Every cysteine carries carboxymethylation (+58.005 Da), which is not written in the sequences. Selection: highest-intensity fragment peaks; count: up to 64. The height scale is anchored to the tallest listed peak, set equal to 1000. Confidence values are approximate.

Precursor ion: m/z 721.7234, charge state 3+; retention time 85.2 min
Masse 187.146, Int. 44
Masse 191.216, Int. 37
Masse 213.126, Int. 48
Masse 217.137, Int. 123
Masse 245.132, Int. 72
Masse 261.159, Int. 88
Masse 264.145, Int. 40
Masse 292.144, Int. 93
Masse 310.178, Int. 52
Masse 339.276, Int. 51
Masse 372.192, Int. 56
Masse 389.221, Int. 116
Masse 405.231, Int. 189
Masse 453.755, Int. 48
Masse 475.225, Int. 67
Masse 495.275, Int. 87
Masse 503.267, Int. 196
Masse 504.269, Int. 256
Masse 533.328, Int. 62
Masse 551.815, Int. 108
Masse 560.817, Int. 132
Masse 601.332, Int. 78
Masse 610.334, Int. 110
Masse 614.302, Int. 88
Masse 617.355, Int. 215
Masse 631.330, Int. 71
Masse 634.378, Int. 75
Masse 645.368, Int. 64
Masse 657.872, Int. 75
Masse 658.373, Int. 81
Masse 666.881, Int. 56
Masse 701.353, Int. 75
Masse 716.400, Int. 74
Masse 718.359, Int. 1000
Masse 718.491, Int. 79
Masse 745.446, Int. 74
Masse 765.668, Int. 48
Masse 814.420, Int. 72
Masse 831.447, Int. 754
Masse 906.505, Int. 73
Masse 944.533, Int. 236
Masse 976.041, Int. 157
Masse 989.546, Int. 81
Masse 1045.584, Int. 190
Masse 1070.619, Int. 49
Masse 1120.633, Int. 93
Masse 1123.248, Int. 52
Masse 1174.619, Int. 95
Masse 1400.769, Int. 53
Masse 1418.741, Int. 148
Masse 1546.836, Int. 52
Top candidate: [Formyl]-ALPGHLKPFETLLSQNQGGK
Estimated probability: 85%
Competing matches: none of these, 15%
Theoretical neutral mass: 2162.1484 Da; Backbone bonds with an ion: 14 of 19; Protein match: Glutathione S-transferase P (Gstp1, P04906); Measured neutral mass: 2162.148 Da; Stretches of unproven order: A1-L2, G4-H5, P8-F9, G18-K20
Ion assignments:
ion	m/z
y7	718.359
y8	831.447
b5	504.269
y9	944.533
b6	617.355
y5	503.267
y10	1045.584
internal LPGH	405.231
y18++	976.041
y13	1418.741
internal PF-CO	217.137
y4	389.221
b11++	610.334
y11	1174.619
internal PGH	292.144
y6-NH3	614.302
y3	261.159
b9++	495.275
b12-NH3++	658.373
b9	989.546
b11-H2O++	601.332
y13-NH3++	701.353
b12-H2O++	657.872
b7	745.446
internal PF	245.132
y8-NH3	814.420
y6	631.330
internal PFET	475.225
internal PGHLK	533.328
y4-NH3	372.192
b12++	666.881
b3	310.178
y14	1546.836
b2	213.126

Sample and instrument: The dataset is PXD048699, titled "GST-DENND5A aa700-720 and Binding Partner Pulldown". Derived from Rattus norvegicus. Protein cleavage by trypsin. Instrument for these spectra: Orbitrap Fusion.